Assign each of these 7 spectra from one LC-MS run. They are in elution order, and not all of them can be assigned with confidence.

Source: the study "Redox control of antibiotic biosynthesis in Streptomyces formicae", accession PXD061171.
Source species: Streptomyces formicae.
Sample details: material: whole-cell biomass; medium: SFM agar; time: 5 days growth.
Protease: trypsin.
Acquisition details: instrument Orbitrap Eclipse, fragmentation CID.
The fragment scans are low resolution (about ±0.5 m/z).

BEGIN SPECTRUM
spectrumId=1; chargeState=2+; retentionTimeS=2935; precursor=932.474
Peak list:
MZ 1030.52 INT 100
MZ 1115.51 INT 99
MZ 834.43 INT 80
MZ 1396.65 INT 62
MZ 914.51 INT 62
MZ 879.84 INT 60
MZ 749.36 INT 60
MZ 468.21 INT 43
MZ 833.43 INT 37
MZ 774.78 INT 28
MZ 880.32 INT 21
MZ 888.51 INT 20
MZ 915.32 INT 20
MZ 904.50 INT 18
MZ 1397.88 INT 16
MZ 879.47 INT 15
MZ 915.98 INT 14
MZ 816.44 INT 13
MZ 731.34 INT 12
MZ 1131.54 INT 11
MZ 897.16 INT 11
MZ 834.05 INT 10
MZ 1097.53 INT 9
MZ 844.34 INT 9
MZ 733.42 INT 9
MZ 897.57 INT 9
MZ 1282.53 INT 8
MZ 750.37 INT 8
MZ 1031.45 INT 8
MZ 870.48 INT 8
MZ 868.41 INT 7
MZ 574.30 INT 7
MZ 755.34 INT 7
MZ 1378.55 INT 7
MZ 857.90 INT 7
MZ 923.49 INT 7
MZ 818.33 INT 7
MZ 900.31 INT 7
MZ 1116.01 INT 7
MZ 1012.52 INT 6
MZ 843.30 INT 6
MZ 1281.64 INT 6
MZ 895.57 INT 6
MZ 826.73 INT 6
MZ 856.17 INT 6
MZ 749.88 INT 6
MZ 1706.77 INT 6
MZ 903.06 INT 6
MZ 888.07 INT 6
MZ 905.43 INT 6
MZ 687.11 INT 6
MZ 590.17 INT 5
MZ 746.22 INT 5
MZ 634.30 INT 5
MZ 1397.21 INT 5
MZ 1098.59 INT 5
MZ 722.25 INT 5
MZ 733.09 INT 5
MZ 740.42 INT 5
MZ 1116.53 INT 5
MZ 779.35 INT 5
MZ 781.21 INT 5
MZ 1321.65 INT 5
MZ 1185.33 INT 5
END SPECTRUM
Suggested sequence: [+304.2071]-DAGGGATPPSPPSPPPAS
Match confidence: 60%
Not ruled out: anything else (confidence 40%)
Assignments: 468.21 y5 | 731.34 y8-H2O | 733.42 b6 | 749.36 y8 | 816.44 b7-H2O | 818.33 y9-H2O | 834.43 b7 | 923.49 parent-H2O^2+ | 1012.52 y11-H2O | 1030.52 y11 | 1031.45 y11 isotope | 1097.53 b10-H2O | 1098.59 b10-H2O isotope | 1115.51 b10 | 1131.54 y12 | 1281.64 a12 | 1396.65 b13

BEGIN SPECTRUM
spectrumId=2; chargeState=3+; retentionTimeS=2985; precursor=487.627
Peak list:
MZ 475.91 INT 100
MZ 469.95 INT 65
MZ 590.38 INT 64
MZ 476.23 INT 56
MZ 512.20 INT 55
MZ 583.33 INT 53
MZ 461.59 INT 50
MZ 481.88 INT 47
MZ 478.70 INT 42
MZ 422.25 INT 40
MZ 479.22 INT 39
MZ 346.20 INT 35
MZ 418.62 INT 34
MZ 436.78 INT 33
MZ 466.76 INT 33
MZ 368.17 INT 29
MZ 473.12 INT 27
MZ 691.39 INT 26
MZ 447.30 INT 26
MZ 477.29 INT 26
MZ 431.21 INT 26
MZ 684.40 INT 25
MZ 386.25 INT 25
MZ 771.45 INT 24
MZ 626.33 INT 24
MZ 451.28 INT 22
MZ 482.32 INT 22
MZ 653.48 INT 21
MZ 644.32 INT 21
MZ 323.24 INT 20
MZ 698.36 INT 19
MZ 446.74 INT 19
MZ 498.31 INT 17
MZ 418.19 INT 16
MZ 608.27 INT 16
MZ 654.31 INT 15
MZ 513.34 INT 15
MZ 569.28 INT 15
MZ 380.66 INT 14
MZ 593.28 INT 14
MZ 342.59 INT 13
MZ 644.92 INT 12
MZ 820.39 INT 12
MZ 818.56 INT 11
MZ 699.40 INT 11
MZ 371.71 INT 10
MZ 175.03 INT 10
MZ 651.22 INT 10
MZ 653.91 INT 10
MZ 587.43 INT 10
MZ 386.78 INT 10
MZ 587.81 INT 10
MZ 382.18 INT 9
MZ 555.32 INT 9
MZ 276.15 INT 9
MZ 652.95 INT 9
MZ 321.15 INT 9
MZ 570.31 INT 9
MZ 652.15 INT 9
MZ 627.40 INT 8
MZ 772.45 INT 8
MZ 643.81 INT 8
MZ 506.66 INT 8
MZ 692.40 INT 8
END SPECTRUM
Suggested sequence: [+304.2071]-LHAHEAPLLR
Match confidence: 90%
Not ruled out: none found
Assignments: 175.03 y1 | 382.18 b4^2+ | 418.62 y7^2+ | 446.74 b5^2+ | 481.88 parent-H2O^3+ | 482.32 b6^2+ | 498.31 y4 | 555.32 b2 | 569.28 y5 | 587.43 b8^2+ | 626.33 b3 | 627.40 b3 isotope | 643.81 b9^2+ | 698.36 y6 | 699.40 y6 isotope

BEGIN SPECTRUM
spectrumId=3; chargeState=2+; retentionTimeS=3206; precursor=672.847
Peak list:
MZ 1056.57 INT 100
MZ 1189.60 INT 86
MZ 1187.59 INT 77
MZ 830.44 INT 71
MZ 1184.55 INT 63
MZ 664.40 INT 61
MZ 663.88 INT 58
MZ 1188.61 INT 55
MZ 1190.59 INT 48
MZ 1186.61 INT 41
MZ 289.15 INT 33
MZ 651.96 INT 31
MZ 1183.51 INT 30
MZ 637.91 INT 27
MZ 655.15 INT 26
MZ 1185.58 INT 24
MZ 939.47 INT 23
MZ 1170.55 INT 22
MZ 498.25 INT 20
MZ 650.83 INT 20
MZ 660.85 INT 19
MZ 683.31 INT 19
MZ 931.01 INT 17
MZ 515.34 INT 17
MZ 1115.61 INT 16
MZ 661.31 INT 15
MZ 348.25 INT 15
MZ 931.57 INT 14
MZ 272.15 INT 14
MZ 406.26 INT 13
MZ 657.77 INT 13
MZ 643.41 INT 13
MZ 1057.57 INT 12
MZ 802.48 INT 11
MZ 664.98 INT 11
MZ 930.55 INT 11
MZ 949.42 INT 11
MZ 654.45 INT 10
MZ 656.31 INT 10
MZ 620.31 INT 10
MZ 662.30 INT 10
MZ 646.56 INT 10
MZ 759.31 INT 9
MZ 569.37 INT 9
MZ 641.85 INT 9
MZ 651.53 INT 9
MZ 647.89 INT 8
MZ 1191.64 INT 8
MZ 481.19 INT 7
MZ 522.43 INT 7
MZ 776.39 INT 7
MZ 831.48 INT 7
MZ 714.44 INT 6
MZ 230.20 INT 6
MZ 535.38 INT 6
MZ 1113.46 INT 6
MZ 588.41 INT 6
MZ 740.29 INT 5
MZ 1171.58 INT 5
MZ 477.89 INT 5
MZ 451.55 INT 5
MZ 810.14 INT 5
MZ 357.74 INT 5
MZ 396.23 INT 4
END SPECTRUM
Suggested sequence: [+304.2071]-TYNFPENR
Match confidence: 99%
Not ruled out: none found
Assignments: 272.15 y2-NH3 | 289.15 y2 | 406.26 b1 | 498.25 y4-NH3 | 515.34 y4 | 569.37 b2 | 662.30 y5 | 663.88 parent-H2O^2+ | 683.31 b3 | 759.31 y6-NH3 | 776.39 y6 | 802.48 a4 | 830.44 b4 | 831.48 b4 isotope | 939.47 y7 | 1056.57 b6 | 1057.57 b6 isotope | 1170.55 b7 | 1171.58 b7 isotope

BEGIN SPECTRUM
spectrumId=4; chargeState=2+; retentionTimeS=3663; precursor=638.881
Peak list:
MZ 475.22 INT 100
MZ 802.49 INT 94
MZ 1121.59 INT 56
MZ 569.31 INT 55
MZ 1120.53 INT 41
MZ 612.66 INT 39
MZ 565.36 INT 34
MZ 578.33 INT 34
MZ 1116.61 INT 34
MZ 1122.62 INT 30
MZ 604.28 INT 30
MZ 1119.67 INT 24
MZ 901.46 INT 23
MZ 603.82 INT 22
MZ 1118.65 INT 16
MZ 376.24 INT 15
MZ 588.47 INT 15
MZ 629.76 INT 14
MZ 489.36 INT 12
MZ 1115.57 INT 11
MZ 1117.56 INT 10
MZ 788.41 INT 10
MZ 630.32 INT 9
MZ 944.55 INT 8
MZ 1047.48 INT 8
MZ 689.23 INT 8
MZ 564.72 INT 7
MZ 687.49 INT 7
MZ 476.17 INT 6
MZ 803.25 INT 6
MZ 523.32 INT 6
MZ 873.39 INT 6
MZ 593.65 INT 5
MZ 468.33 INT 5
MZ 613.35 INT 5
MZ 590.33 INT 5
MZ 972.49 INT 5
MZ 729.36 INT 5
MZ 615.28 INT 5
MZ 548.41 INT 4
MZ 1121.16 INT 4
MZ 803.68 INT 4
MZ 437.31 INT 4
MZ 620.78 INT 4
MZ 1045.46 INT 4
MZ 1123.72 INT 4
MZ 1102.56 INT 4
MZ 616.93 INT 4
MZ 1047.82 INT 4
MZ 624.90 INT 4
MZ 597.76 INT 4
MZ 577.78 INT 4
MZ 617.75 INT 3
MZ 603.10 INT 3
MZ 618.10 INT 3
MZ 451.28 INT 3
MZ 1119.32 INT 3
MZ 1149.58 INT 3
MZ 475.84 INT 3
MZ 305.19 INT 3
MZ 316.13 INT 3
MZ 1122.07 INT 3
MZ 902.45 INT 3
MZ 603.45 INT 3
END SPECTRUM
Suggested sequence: [+304.2071]-ALVVDAATGR
Match confidence: 99%
Not ruled out: none found
Assignments: 316.13 y3-NH3 | 376.24 b1 | 451.28 y9^2+ | 475.22 y5 | 489.36 b2 | 588.47 b3 | 590.33 y6 | 629.76 parent-H2O^2+ | 687.49 b4 | 788.41 y8 | 802.49 b5 | 901.46 y9 | 902.45 y9 isotope | 944.55 b7 | 1102.56 b9

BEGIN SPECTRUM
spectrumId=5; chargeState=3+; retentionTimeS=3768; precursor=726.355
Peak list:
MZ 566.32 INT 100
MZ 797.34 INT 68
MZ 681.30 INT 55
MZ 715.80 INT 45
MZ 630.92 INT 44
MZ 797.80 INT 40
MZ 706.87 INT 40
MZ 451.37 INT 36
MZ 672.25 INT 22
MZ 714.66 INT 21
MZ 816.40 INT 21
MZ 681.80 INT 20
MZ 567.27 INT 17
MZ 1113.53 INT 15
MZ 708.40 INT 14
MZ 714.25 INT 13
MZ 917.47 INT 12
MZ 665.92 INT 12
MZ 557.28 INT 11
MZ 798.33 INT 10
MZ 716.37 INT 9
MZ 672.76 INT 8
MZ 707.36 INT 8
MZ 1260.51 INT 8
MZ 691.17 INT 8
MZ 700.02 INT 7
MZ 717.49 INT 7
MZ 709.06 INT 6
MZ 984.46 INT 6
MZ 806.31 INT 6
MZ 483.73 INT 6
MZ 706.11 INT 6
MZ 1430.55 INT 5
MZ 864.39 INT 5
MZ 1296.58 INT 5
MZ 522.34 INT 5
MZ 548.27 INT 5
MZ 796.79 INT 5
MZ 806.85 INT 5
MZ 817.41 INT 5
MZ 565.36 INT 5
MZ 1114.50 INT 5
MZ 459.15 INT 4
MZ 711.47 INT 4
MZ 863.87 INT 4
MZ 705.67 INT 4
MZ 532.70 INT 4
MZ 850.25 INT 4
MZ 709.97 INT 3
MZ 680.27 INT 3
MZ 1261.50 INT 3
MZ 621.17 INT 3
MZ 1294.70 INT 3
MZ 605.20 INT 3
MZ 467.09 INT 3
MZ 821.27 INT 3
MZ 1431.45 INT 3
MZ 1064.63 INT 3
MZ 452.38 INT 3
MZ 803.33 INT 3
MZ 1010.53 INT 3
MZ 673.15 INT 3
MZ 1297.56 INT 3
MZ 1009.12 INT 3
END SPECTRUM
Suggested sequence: [+304.2071]-EGGADSYEFTSYDK[+304.2071]
Match confidence: 99%
Not ruled out: none found
Assignments: 451.37 y1 | 452.38 y1 isotope | 483.73 b7-H2O^2+ | 557.28 b8^2+ | 566.32 y2 | 567.27 y2 isotope | 630.92 b9^2+ | 672.25 b10-H2O^2+ | 681.30 b10^2+ | 711.47 y3-H2O | 715.80 b11-H2O^2+ | 716.37 b5-H2O | 797.34 b12-H2O^2+ | 803.33 b6-H2O | 816.40 y4 | 817.41 y4 isotope | 821.27 b6 | 917.47 y5 | 984.46 b7 | 1064.63 y6 | 1113.53 b8 | 1114.50 b8 isotope | 1260.51 b9 | 1261.50 b9 isotope

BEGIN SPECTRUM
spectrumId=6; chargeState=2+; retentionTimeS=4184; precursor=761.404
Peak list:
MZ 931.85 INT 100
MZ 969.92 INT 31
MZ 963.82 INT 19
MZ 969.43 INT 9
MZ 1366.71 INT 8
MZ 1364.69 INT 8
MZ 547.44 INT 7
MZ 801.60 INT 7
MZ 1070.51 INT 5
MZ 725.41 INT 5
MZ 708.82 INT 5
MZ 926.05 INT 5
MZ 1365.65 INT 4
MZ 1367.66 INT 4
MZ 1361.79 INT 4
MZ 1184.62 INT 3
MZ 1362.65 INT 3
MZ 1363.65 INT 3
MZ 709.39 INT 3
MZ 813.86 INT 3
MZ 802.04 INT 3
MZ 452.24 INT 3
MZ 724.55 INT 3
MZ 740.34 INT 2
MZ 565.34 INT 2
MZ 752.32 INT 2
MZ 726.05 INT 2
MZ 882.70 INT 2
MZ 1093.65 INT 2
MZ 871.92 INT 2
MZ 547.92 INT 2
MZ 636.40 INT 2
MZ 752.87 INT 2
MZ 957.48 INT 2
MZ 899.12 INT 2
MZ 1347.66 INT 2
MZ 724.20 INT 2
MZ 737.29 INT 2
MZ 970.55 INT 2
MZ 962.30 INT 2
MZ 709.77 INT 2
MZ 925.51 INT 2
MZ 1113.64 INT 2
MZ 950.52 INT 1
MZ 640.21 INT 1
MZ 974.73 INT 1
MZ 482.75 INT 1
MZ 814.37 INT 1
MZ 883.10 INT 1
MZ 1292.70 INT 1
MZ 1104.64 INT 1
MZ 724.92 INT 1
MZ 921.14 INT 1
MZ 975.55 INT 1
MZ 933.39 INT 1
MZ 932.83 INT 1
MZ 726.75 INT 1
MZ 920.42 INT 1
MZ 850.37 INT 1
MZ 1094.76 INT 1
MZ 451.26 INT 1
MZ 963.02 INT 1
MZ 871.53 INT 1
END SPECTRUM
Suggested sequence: [+304.2071]-FLAEQGYAYR
Match confidence: 90%
Not ruled out: none found
Assignments: 452.24 b1 | 547.44 b2-H2O | 565.34 b2 | 740.34 y6-NH3 | 752.32 parent-H2O^2+ | 1070.51 y9 | 1184.62 b8

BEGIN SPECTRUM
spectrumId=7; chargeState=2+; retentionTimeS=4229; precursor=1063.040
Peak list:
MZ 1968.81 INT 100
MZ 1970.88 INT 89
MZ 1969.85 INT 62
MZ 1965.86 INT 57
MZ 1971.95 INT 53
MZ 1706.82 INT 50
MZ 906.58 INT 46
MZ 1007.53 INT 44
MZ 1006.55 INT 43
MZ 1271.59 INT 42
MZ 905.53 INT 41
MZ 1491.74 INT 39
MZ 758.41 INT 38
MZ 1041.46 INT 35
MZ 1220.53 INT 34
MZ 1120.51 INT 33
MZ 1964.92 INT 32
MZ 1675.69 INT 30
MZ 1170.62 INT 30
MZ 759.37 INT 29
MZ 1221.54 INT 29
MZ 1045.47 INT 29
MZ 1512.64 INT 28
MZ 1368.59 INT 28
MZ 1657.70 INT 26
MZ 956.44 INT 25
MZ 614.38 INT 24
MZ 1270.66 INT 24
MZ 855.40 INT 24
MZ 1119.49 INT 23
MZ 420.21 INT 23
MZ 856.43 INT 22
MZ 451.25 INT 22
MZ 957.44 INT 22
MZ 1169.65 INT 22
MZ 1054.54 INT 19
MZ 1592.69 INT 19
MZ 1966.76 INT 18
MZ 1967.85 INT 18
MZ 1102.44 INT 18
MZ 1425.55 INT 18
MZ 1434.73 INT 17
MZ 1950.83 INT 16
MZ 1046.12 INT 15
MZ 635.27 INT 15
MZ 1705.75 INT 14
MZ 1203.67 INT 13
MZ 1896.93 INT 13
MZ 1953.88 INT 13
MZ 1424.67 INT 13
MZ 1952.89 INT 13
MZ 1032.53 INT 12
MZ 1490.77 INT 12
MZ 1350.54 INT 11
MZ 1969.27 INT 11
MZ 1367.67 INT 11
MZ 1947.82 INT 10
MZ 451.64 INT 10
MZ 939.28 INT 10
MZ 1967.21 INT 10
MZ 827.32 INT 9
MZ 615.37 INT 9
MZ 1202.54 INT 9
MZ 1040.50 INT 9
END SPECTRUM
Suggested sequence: [+304.2071]-DNTGYTYTFGSYK[+304.2071]
Match confidence: 99%
Not ruled out: none found
Assignments: 420.21 b1 | 451.25 y1 | 614.38 y2 | 615.37 y2 isotope | 635.27 b3 | 758.41 y4 | 827.32 a5 | 855.40 b5 | 905.53 y5 | 939.28 b6-NH3 | 956.44 b6 | 1006.55 y6 | 1102.44 b7-NH3 | 1119.49 b7 | 1169.65 y7 | 1202.54 b8-H2O | 1203.67 b8-NH3 | 1220.53 b8 | 1221.54 b8 isotope | 1270.66 y8 | 1350.54 b9-NH3 | 1367.67 b9 | 1424.67 b10 | 1490.77 y10 | 1657.70 b12-NH3 | 1705.75 y12